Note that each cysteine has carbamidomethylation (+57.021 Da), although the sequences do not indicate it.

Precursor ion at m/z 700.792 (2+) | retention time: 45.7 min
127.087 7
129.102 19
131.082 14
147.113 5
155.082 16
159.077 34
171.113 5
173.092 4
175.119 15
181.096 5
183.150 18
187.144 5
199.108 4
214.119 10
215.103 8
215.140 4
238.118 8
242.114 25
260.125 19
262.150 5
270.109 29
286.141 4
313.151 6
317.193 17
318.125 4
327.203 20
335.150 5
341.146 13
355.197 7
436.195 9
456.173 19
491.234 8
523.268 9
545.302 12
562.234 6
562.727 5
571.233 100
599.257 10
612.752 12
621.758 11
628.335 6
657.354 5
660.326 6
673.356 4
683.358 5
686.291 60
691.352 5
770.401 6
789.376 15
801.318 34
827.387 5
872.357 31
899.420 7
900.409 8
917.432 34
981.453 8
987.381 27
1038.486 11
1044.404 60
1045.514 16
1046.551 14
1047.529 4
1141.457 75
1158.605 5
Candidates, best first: {"SATPGDADSYTCR": "99%"}
Mods: only the fixed ones
Calculated monoisotopic mass: 1399.5674 Da
Backbone bonds with an ion: 11 of 12
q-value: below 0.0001
Neutral mass: 1399.569 Da
Order taken from the database: S1-A2
Annotated peaks: 127.087 [int. PG-CO], 131.082 [a2], 155.082 [int. PG], 159.077 [b2], 171.113 [int. TP-CO], 173.092 [int. AT], 175.119 [y1], 181.096 [int. TP-H2O], 199.108 [int. TP], 242.114 [b3-H2O], 260.125 [b3], 270.109 [int. PGD], 318.125 [y2-NH3], 335.150 [y2], 341.146 [int. PGDA], 436.195 [y3], 456.173 [int. PGDAD], 562.234 [y10-H2O^2+], 571.233 [y10^2+], 599.257 [y4], 612.752 [y11-H2O^2+], 621.758 [y11^2+], 686.291 [y5], 801.318 [y6], 872.357 [y7], 987.381 [y8], 1044.404 [y9], 1141.457 [y10]

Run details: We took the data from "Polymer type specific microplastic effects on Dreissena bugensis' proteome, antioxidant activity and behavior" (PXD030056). This sample is of Dreissena rostriformis bugensis origin. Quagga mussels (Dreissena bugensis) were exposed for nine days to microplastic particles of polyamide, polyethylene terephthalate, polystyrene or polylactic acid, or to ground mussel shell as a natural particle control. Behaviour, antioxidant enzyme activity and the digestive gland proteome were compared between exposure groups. Conditions of this sample: material: digestive gland. The protease used was trypsin. The instrument in this experiment was Q Exactive HF-X.